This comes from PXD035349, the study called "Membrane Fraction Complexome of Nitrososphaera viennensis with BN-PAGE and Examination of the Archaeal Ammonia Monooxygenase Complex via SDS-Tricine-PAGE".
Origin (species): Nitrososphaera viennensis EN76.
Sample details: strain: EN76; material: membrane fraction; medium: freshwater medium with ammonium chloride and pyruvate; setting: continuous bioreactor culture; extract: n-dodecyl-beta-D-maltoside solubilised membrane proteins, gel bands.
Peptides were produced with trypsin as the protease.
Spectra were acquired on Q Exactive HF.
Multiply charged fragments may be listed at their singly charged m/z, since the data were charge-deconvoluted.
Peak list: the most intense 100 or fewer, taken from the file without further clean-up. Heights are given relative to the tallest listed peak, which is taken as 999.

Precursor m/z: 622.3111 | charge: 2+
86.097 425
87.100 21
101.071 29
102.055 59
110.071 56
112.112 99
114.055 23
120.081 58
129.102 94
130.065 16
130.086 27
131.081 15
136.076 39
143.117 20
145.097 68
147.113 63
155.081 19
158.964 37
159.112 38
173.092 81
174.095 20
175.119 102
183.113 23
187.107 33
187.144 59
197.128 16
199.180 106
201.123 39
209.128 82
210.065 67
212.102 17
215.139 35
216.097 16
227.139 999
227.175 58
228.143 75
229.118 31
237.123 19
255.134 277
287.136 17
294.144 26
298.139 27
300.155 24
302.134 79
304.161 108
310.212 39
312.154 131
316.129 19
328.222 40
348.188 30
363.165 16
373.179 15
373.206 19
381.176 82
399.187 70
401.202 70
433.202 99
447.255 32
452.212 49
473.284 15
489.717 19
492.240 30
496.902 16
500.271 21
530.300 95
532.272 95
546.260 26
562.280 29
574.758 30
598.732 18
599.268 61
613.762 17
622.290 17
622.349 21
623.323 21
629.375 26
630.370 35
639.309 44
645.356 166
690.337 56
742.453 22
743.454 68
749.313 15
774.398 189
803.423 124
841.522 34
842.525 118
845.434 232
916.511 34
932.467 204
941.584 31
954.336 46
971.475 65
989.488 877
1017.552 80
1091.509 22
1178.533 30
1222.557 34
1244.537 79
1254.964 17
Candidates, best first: {"[+26.0157]-DLGSAELVEER": "medium, 75%"}
Fragment matches: 86.097 immonium L/I, 87.100 immonium L/I isotope, 102.055 immonium E, 114.055 a1, 175.119 y1, 201.123 VE-CO internal, 216.097 GSA internal, 227.139 a2, 228.143 a2 isotope, 229.118 VE internal, 237.123 b2-H2O, 255.134 b2, 287.136 y2-NH3, 294.144 b3-H2O, 304.161 y2, 312.154 b3, 381.176 b4-H2O, 399.187 b4, 401.202 SAEL internal, 433.202 y3, 452.212 b5-H2O, 532.272 y4, 599.268 b6, 645.356 y5, 774.398 y6, 845.434 y7, 932.467 y8, 971.475 y9-H2O, 989.488 y9